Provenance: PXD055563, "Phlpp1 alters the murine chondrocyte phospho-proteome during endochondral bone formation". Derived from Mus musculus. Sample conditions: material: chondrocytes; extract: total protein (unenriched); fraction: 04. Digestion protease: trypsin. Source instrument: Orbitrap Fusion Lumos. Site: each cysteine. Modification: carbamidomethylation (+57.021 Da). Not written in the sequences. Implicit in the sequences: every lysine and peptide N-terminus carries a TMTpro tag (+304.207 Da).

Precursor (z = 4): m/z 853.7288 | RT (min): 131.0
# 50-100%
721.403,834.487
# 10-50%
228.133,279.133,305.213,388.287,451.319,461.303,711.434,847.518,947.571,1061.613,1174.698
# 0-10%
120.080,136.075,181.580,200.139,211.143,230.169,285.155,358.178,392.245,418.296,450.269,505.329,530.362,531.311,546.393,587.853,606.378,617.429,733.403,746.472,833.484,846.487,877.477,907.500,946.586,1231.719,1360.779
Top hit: SITDIINIGIGGSDLGPLM(ox)VTEALKPY
Certainty: leaning
Not ruled out: SITDIINIGIGGSDLGP(ox)LMVTEALKPY (doubtful)
The site of the modification is ambiguous.
Precursor neutral mass: 3410.886 Da
Marked peaks, taking the likeliest candidate: imm(Y) (136.075) | IN-28 internal (200.139) | PL internal (211.143) | IN internal (228.133) | y(2) (279.133) | NIG internal (285.155) | whole tag (305.213) | PLM(ox) internal (358.178) | b(1) (392.245) | b(2) (505.329) | KP internal (530.362) | LK internal (546.393) | b(3) (606.378) | ALK internal (617.429) | y(3) (711.434) | b(4) (721.403) | EALK internal (746.472) | b(5) (834.487) | b(6) (947.571) | b(7) (1061.613) | b(8) (1174.698) | b(9) (1231.719)